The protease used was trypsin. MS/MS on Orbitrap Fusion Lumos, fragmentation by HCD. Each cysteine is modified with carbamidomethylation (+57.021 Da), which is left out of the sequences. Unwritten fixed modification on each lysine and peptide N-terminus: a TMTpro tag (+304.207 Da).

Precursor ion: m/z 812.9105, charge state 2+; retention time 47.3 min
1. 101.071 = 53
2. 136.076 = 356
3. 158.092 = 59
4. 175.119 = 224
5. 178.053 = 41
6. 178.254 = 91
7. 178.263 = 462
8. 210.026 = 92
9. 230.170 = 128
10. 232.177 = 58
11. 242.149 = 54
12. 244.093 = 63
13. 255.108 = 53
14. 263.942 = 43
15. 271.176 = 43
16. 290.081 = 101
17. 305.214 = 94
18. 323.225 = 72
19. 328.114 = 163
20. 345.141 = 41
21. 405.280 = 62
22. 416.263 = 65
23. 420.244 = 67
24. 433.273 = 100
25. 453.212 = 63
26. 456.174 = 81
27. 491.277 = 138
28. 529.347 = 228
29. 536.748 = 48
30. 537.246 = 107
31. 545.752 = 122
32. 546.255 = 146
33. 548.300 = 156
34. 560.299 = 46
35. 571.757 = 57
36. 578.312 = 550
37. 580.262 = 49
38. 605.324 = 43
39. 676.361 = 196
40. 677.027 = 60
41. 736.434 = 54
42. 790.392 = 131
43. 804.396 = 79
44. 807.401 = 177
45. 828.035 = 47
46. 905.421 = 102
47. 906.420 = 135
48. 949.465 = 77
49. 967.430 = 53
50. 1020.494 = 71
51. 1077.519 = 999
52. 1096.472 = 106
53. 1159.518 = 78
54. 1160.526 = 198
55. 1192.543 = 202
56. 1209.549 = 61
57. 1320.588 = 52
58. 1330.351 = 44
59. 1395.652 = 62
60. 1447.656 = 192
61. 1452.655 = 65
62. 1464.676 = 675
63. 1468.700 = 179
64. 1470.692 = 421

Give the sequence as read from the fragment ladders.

The precursor, m/z 812.9105 with charge state 2+, has neutral mass 1623.806 Da.

Series: y; read from: C-terminus; start: water plus a proton (19.018):
y1 175.119: +156.101 = R
y3 416.263: +241.144 = a gap (could be L/I + Q, in either order)
y4 529.347: +113.084 = L/I
y? 949.465: +420.118 = residues not identified by this step
y? 1020.494: +71.029 = A
y? 1077.519: +57.025 = G
y? 1192.543: +115.024 = D
From the last y ion up to MH+: 432.27 = Q with the terminal +304.21

b-ion series, N-terminus onward, starting at 1.007 (a proton):
b1 433.273: +432.266 = Q with the terminal +304.21
b2 548.300: +115.027 = D
b3 605.324: +57.024 = G
b4 676.361: +71.037 = A
b5 807.401: +131.040 = M
b6 967.430: +160.029 = C(+57.02)
b7 1096.472: +129.042 = E
b8 1209.549: +113.077 = L/I
Step from the final b ion to the whole peptide (MH+ - H2O): 397.25 = residues not identified by this step

These singly charged ions give only part of the sequence: QDGAMCEL<241.144>R. Read L as L or I.

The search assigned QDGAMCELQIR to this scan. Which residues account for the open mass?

- QI: calculated 241.143, observed 241.144
Total: 1623.803 Da calculated, 1623.806 Da from the precursor.

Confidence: 99%
Marked peaks:
m/z 101.071: imm. Q
m/z 158.092: y1-NH3
m/z 175.119: y1
m/z 244.093: DGA internal
m/z 271.176: y2-NH3
m/z 305.214: whole tag
m/z 405.280: a1
m/z 416.263: y3
m/z 433.273: b1
m/z 529.347: y4
m/z 548.300: b2
m/z 605.324: b3
m/z 676.361: b4
m/z 804.396: precursor-NH3 2+
m/z 807.401: b5
m/z 949.465: y7
m/z 967.430: b6
m/z 1020.494: y8
m/z 1077.519: y9
m/z 1096.472: b7
m/z 1192.543: y10
m/z 1209.549: b8
m/z 1320.588: b9-NH3